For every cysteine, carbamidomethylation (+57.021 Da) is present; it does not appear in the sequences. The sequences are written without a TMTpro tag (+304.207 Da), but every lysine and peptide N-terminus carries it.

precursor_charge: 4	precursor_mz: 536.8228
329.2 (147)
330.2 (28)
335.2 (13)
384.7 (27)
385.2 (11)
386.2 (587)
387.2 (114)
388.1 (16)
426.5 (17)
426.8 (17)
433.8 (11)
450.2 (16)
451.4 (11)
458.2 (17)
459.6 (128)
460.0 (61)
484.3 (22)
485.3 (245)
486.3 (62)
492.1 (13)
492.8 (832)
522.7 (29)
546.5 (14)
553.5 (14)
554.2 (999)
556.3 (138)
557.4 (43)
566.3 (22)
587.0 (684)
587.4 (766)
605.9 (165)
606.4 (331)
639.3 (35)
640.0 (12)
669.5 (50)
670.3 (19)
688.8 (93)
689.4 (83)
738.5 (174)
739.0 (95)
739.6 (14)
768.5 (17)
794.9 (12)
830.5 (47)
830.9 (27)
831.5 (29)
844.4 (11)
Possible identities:
* EKPQEGVVLAVGPGR (near certain, 99%)
Calculated mass: 2143.2610 Da; Error: +0.5 ppm; Intensity explained: 28%; Bond coverage: 6 of 14; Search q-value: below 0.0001; Organism: Streptomyces formicae; Precursor neutral mass: 2143.262 Da
Explained peaks:
386.2 → y4
485.3 → y5
738.5 → b8^2+
329.2 → y3
556.3 → y6
387.2 → y4 iso1
688.8 → b7^2+
486.3 → y5 iso1
669.5 → y7
830.5 → b10^2+
557.4 → y6 iso1
384.7 → y8^2+
670.3 → y7 iso1
768.5 → y8

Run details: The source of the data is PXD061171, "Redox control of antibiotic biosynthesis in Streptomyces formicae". Derived from Streptomyces formicae. Experimental condition: material: whole-cell biomass; medium: SFM agar; time: 5 days growth. Cleavage enzyme: trypsin. Spectra from Orbitrap Eclipse, fragmentation method CID. Fragment tolerance: 0.5 m/z.